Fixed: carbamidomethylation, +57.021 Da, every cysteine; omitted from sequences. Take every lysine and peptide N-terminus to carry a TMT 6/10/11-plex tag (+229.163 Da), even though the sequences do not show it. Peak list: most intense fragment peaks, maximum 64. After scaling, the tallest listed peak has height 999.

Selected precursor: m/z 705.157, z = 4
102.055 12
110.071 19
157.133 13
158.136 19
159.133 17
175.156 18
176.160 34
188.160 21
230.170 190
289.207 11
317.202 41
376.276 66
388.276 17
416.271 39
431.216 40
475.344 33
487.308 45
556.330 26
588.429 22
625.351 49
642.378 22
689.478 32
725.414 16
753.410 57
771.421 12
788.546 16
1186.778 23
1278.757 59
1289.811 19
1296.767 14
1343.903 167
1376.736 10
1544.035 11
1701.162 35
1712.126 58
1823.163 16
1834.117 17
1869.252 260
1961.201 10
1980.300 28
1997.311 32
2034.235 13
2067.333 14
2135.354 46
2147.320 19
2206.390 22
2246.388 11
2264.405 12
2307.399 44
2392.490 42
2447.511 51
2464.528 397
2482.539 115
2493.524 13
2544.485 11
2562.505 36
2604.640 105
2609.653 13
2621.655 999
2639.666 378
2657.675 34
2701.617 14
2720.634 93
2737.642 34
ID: SVAS(ph)S(ph)QPAKPTKVTLVK 0.95
Elemental formula: C109[13C]16H219N25[15N]4O38P2
Matched intensity: 26%
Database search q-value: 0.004
Observed mass: 2816.599 Da
Order not fixed by the main ion series: P7-A8, P10-K12
Explained peaks:
mz,ion
230.170,whole tag
289.207,a1+
317.202,b1+
376.276,y1+
388.276,a2+
416.271,b2+
475.344,y2+
487.308,b3+
556.330,b4-H3PO4+
588.429,y3+
689.478,y4+
788.546,y5+
1343.903,y8+
1376.736,b9-H3PO4+
1701.162,y9+
1869.252,y11+
1980.300,y12-NH3+
1997.311,y12+

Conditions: Organism(s): Homo sapiens. Sample details: strain: SPC2 induced pluripotent stem cell line; material: iPSC-derived alveolar epithelial type 2 cells; time: day 113 of differentiation; medium: CK+DCI medium, 3D Matrigel alveolospheres. Proteolysis was carried out with trypsin. What were the spectra measured on? Q Exactive HF-X. Charge deconvolution was applied to those fragments whose charge was readable.